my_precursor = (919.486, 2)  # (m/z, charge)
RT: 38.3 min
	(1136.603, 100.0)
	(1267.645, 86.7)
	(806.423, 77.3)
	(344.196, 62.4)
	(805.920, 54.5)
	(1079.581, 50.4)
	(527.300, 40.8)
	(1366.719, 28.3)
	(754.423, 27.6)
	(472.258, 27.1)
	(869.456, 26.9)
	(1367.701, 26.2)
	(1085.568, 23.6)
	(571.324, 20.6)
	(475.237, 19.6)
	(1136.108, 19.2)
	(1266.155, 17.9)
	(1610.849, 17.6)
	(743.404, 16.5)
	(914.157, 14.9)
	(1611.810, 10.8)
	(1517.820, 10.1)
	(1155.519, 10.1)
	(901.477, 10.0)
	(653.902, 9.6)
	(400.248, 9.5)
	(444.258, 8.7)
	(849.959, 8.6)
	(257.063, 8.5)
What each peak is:
* 527.300 = y4
* 754.423 = y7 +GGL
* 869.456 = y8 +N(+0.98)
* 1079.581 = y10 +PL
* 1136.603 = y11 +G
* 1267.645 = y12 +M
* 1366.719 = y13 +V
* 1610.849 = y15 +PF
* 805.920 = y15^2
* 472.258 = b5
* 571.324 = b6 +V
* 444.258 = a5
* 344.196 = internal-VPF
* 475.237 = internal-PFVM
* 806.423 = y15^2 13C
Peptide call: AGVPFVMGPLN(+0.98)GGLPWPK
Estimated probability: 0.90
Mods: deamidation on N11
Chemical formula: C88H132N20O21S
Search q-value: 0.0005
Neutral mass: 1836.957 Da
Order not shown by the fragments: A1-V3, P4-F5, P9-L10, G12-L14, P15-K18

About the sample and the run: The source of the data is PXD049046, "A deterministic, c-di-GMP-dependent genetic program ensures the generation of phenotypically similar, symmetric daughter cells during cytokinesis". The sample was obtained from Myxococcus xanthus. Conditions of this sample: material: cells; treatment: biotin 100 µM and cephalexin 35 µg/ml; time: 4 h; medium: 1% CTT liquid medium; extract: streptavidin enrichment of biotinylated proteins, on-bead tryptic digest. Enzymatic digestion was performed using trypsin. MS2 spectra: HCD, acquired on Orbitrap Exploris 480.